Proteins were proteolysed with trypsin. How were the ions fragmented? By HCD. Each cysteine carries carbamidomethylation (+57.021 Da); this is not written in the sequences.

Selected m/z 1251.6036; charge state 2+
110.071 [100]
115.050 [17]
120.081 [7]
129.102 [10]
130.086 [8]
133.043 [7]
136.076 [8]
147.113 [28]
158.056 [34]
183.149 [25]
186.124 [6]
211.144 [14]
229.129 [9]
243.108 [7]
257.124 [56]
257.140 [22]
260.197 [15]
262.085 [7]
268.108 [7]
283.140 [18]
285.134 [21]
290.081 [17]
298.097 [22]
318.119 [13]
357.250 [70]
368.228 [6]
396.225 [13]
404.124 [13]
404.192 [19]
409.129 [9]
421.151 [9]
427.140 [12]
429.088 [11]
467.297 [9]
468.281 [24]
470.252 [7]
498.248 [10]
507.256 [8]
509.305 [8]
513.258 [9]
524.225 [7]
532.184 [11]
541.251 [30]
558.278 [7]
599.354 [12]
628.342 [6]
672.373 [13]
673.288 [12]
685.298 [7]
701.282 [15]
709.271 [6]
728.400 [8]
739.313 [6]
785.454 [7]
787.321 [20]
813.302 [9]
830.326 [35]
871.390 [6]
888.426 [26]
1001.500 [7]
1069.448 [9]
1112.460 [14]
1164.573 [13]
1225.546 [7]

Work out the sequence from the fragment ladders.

The precursor ion at m/z 1251.6036 carries charge 2+, so its neutral mass is 2501.193 Da.

y series (read from the C-terminus; start 19.018, water plus a proton):
y1 147.113: +128.095 = K
y2 260.197: +113.084 = L/I
y3 357.250: +97.053 = P
y5 599.354: +242.104 = a gap that fits N + Q (order open)
y6 728.400: +129.046 = E
y7 888.426: +160.026 = C(+57.02)
y8 1001.500: +113.074 = L/I
y9 1164.573: +163.073 = Y
Remainder from the last y ion to MH+: 1337.63 = residues not identified by this step

The b ladder begins at 1.007 (a proton) and is read from the N-terminus:
b1 158.056: +157.049 = N with the terminal +43.01
b2 257.124: +99.068 = V
b3 404.192: +147.068 = F
b4 541.251: +137.059 = H
b5 701.282: +160.031 = C(+57.02)
b6 830.326: +129.044 = E
b? 1112.460: +282.134 = residues not identified by this step
b? 1225.546: +113.086 = L/I

b 1225.546 plus y 1164.573 differs from the neutral mass plus two protons by 113.09 = L/I

These singly charged ions give only part of the sequence: [Carbamyl]-NVFHCE[gap 282.134]LLYLCE[gap 242.104]PLK. Mass does not tell L from I, so L stands for either.

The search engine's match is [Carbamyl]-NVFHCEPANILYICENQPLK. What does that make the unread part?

PAN accounts for the 282.134 gap (calc. 282.133).
NQ accounts for the 242.104 gap (calc. 242.102).
The whole peptide comes to 2501.183 Da, against 2501.193 measured.

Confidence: confident, 99%
Marked peaks: 110.07 (Imm-H) | 357.25 (y3) | 257.12 (b2) | 830.33 (b6) | 158.06 (b1) | 541.25 (b4) | 147.11 (y1) | 888.43 (y7) | 183.15 (PL-CO internal) | 468.28 (y4-NH3) | 298.10 (HC internal) | 257.14 (FH-CO internal) | 285.13 (FH internal) | 404.19 (b3) | 283.14 (PAN internal) | 290.08 (CE internal) | 701.28 (b5) | 260.20 (y2) | 1112.46 (b9) | 211.14 (PL internal) | 404.12 (CEN internal) | 672.37 (PANILY internal) | 396.23 (PANI internal) | 1164.57 (y9) | 673.29 (a5) | 599.35 (y5) | 427.14 (HCE internal) | 532.18 (CENQ internal) | 129.10 (y1-H2O) | 513.26 (a4) | 409.13 (HCE-H2O internal) | 229.13 (a2) | 813.30 (b6-NH3) | 467.30 (y4-H2O) | 728.40 (y6) | 509.31 (PANIL internal) | 136.08 (Imm-Y) | 130.09 (y1-NH3) | 1001.50 (y8) | 243.11 (NQ internal) | 1225.55 (b10) | 524.23 (b4-NH3) | 120.08 (Imm-F) | 133.04 (Imm-C(cam)) | 262.09 (CE-CO internal) | 871.39 (y7-NH3)